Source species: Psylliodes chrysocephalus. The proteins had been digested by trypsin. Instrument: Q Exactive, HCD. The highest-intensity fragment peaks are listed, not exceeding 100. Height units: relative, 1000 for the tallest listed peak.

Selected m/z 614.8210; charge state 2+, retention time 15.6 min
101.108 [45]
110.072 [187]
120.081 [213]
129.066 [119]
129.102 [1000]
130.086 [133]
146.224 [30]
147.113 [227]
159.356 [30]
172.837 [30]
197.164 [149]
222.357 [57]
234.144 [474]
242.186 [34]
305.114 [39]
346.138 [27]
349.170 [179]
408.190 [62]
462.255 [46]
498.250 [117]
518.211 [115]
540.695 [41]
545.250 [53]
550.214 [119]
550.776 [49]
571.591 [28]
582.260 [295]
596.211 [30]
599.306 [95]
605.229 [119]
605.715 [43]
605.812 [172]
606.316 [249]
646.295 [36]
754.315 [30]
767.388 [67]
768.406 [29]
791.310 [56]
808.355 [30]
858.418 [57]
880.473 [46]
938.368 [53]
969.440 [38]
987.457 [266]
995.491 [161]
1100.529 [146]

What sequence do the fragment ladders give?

In neutral form, the 2+ precursor at m/z 614.8210 has a mass of 1227.627 Da.

The y ions, taken from the C-terminus, build up from water plus a proton (19.018):
y1 147.113: +128.095 = K
y2 234.144: +87.031 = S
y3 349.170: +115.026 = D
y4 462.255: +113.085 = L/I
y5 599.306: +137.051 = H
y7 858.418: +259.112 = a gap that could be C(+57.02) + V, or M + Q
y8 987.457: +129.039 = E
y9 1100.529: +113.072 = L/I
Mass difference, last y ion to MH+: 128.11 = K

b ladder, read from the N-terminal end, beginning with a proton (1.007):
b2 242.186: +241.179 = a gap that could be K + L/I
b? 767.388: +525.202 = a gap that this step does not resolve
b? 880.473: +113.085 = L/I
b? 995.491: +115.018 = D
From: last b ion; to: whole peptide (MH+ - H2O); difference: 215.13 = a gap that could be K + S

Together the steps give KLE<gap 259.112>HLDSK, with each open stretch written as its mass. L is written for L/I.

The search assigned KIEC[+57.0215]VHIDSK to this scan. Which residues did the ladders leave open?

259.112: C[+57.0215]V, 259.099 by calculation
Peptide mass: 1227.628 Da (calculated).

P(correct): 0.99
Identified fragments:
  129.10 y1-H2O
  234.14 y2
  987.46 y8
  606.32 prec-NH3(2+)
  147.11 y1
  110.07 immonium H
  349.17 y3
  605.81 prec-H2O(2+)
  995.49 b8
  1100.53 y9
  130.09 y1-NH3
  498.25 b8(2+)
  599.31 y5
  767.39 b6
  858.42 y7
  550.78 y9(2+)
  462.26 y4
  880.47 b7
  101.11 a1
  969.44 y8-H2O
  242.19 b2